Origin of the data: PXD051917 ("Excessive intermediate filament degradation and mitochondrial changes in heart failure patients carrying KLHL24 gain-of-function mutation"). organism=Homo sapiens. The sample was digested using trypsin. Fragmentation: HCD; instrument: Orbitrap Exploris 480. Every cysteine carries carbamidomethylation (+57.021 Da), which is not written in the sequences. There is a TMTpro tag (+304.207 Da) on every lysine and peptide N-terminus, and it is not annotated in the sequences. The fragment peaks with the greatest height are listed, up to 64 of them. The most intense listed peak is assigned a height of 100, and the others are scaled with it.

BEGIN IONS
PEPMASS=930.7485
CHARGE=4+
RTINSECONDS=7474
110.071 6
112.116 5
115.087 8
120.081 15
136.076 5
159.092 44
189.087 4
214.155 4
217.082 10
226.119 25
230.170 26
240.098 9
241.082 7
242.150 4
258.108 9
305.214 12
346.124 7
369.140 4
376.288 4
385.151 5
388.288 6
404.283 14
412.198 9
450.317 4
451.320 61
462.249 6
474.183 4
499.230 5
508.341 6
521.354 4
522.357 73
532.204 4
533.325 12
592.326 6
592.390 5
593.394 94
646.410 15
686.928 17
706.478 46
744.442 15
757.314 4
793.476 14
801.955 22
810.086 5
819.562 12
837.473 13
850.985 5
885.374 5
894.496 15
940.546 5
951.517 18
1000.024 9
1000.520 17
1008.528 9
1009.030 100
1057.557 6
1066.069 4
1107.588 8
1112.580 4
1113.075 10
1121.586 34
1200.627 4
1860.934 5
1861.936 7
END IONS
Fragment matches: 451.32 (y1 +K), 522.36 (y2 +A), 593.39 (y3 +A), 706.48 (y4 +I), 819.56 (y5 +L), 404.28 (b1 +V), 533.33 (b2 +E), 646.41 (b3 +L), 793.48 (b4 +F), 940.55 (b5 +F), 686.93 (b6(2+) +K), 744.44 (b7(2+) +D), 801.96 (b8(2+) +D), 837.47 (b9(2+) +A), 894.50 (b10(2+) +N), 951.52 (b11(2+) +N), 1009.03 (b12(2+) +D), 1057.56 (b13(2+) +P), 1121.59 (b14(2+) +Q), 1000.02 (b12-18(2+)), 1000.52 (b12-17(2+)), 1112.58 (b14-18(2+)), 1113.08 (b14-17(2+)), 376.29 (a1), 189.09 (internal SE-28), 214.16 (internal QL-28), 217.08 (internal SE), 226.12 (internal PQ), 240.10 (internal EQ-18), 242.15 (internal QL), 258.11 (internal EQ), 346.12 (internal SEE), 412.20 (internal PQW), 474.18 (internal SEEQ), 499.23 (internal PQWS), 532.20 (internal WSEE), 757.31 (internal PQWSEE), 120.08 (immonium F), 159.09 (immonium W), 305.21 (whole tag)
Best match: VELFFKDDANNDPQWSEEQLIAAK
Confidence: near certain
Also possible: none found
Mods: only the fixed ones
Error: -0.4 ppm
Intensity explained: 84%
Backbone bonds with an ion: 19 of 23
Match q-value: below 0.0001
Observed mass: 3718.965 Da
Order not shown by the fragments: W15-Q19